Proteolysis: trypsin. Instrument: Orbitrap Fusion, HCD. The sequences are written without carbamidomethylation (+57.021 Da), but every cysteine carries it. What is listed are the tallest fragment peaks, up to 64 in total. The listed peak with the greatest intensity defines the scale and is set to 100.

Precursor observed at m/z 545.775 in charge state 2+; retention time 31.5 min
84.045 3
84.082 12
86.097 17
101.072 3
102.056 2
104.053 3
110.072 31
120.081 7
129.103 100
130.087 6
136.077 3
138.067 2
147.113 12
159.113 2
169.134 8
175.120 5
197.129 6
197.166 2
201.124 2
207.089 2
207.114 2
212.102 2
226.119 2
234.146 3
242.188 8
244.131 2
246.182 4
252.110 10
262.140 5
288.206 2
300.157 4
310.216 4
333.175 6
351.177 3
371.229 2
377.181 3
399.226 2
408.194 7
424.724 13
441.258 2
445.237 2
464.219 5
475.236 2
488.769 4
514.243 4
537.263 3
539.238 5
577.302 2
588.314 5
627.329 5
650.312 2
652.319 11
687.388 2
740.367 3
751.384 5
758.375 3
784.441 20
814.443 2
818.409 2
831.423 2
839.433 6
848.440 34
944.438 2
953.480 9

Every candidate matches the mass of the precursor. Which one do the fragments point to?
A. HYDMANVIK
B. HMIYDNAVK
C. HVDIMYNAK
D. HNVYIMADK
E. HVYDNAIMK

The peptide is HNVYIMADK (D). Looking at matched b and y ions, we get 3 for A, 4 for B, 3 for C, 14 for D and 3 for E.

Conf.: 99%
Annotated peaks: 84.082 -> immonium K-NH3; 86.097 -> immonium L/I; 104.053 -> immonium M; 110.072 -> immonium H; 129.103 -> y1-H2O; 130.087 -> y1-NH3; 136.077 -> immonium Y; 147.113 -> y1; 244.131 -> y2-H2O; 252.110 -> b2; 262.140 -> y2; 333.175 -> y3; 351.177 -> b3; 377.181 -> int(NVY); 408.194 -> int(YIM); 464.219 -> y4; 514.243 -> b4; 537.263 -> precursor-NH3^2; 577.302 -> y5; 627.329 -> b5; 740.367 -> y6; 758.375 -> b6; 839.433 -> y7; 944.438 -> b8; 953.480 -> y8